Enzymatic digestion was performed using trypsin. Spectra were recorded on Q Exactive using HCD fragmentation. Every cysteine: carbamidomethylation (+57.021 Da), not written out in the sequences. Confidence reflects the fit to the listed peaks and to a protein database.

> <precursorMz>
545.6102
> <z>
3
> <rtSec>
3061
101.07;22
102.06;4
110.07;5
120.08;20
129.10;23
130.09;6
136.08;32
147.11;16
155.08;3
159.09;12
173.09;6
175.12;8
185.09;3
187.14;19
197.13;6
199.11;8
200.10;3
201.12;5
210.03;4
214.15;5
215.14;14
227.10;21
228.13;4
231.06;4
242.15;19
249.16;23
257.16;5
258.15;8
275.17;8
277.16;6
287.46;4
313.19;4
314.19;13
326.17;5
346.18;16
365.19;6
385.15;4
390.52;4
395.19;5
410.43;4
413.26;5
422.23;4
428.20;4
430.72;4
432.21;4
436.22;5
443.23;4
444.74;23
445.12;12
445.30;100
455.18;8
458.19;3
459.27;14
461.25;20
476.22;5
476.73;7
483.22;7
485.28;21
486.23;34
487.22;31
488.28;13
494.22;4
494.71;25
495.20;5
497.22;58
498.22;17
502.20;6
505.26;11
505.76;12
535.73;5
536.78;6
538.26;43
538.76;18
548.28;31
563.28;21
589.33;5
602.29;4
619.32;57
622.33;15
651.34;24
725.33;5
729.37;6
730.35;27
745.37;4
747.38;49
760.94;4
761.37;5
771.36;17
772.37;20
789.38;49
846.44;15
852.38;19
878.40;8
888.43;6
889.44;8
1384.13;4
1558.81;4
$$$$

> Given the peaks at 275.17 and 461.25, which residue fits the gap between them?
A gap of 186.08 fits tryptophan (W), residue mass 186.08.

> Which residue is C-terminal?
Lysine, i.e. K.

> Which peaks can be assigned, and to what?
101.07 [Imm-Q]; 102.06 [Imm-E]; 120.08 [Imm-F]; 129.10 [y1-H2O]; 130.09 [y1-NH3]; 147.11 [y1]; 159.09 [Imm-W]; 257.16 [y2-H2O]; 258.15 [y2-NH3]; 275.17 [y2]; 326.17 [internal PEV]; 365.19 [y6-H2O(2+)]; 395.19 [b7(2+)]; 461.25 [y3]; 536.78 [y9(2+)]; 548.28 [y4]; 563.28 [b5]; 602.29 [y5-NH3]; 619.32 [y5]; 729.37 [y6-H2O]; 730.35 [y6-NH3]; 747.38 [y6]; 771.36 [b7-H2O]; 789.38 [b7]; 846.44 [y7]

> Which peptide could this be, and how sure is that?
* GKEFTPEVQASWQK (confidence 0.99)